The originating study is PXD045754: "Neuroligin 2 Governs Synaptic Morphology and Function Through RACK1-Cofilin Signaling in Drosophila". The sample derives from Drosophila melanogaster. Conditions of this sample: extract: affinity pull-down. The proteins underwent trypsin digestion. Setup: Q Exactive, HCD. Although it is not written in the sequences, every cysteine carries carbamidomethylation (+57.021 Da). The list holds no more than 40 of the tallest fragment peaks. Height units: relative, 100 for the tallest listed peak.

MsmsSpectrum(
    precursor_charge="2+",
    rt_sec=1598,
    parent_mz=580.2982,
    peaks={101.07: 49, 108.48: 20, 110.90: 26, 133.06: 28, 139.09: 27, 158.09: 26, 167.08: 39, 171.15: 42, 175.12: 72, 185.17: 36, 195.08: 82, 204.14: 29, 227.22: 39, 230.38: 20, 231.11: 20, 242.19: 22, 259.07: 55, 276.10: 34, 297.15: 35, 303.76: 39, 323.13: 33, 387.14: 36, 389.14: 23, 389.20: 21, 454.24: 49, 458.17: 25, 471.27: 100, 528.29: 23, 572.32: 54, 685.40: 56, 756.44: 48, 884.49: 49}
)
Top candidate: QM[Oxidation]QALTPAQR
Probability correct: 99%
Mods: oxidation on M2
Chemical formula: C47H82N16O16S
Theoretical neutral mass: 1158.5815 Da
Intensity explained: 55%
Bond coverage: 6 of 9
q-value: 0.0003
Taxon: Drosophila melanogaster
Precursor neutral mass: 1158.582 Da
Stretches of unproven order: Q1-M2, P7-Q9
What each peak is: 101.07 is a1, 158.09 is y1-17, 175.12 is y1, 259.07 is b2-17, 276.10 is b2, 297.15 is int. PAQ, 387.14 is b3-17, 454.24 is y4-17, 458.17 is b4-17, 471.27 is y4, 572.32 is y5, 685.40 is y6, 756.44 is y7, 884.49 is y8